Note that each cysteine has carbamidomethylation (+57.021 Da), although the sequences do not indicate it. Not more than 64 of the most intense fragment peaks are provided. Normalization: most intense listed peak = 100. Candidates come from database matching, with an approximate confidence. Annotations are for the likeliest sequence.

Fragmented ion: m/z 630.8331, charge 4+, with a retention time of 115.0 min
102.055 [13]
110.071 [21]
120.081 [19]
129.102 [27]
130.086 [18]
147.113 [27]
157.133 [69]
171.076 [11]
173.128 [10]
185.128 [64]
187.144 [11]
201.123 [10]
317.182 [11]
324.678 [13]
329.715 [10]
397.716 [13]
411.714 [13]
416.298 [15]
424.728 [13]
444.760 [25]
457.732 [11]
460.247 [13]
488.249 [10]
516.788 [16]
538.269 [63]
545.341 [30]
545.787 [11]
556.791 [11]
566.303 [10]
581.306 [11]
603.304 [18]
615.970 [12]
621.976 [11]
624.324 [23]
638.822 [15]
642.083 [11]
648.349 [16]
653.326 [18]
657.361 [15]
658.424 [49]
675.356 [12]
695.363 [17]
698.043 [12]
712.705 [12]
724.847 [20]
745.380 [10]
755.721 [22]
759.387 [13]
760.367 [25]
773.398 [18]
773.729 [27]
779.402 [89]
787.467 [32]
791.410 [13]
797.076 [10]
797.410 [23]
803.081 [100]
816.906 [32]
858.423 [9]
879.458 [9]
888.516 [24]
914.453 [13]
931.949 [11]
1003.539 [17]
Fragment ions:
y1+ +K	147.113
y3+ +RL	416.298
y4+ +E	545.341
y5+ +I	658.424
y5++	329.715
y6+ +E	787.467
y7+ +T	888.516
y7++	444.760
y8+ +D	1003.539
y9++ +Q	566.303
y18+++	755.721
y19+++ +A	779.402
y20+++ +A	803.081
b2+ +IA	185.128
b9++	516.788
b12++ +LED	695.363
b13++ +Q	759.387
b14++ +D	816.906
b16++ +TE	931.949
y1-H2O+	129.102
y1-NH3+	130.086
b15-H2O++	858.423
a2+	157.133
imm E	102.055
imm H	110.071
Assignment: IAANQLRHQLEDQDTEIERLK - 99%
Modifications: none; Mass error: -2.3 ppm; Explained intensity: 56%; Cleavages seen: 12 of 20; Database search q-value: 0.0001; Organism: Homo sapiens; Measured neutral mass: 2519.303 Da; Order not fixed by the main ion series: N4-Q9, L10-D12, R19-L20

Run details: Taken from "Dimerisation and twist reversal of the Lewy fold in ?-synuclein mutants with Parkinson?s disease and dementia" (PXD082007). The sample analysed here came from Homo sapiens. The sample: material: brain; extract: sarkosyl-insoluble fraction; method: label-free LC-MS/MS, Q Exactive Plus. Proteins were cut into peptides with trypsin. These are HCD spectra.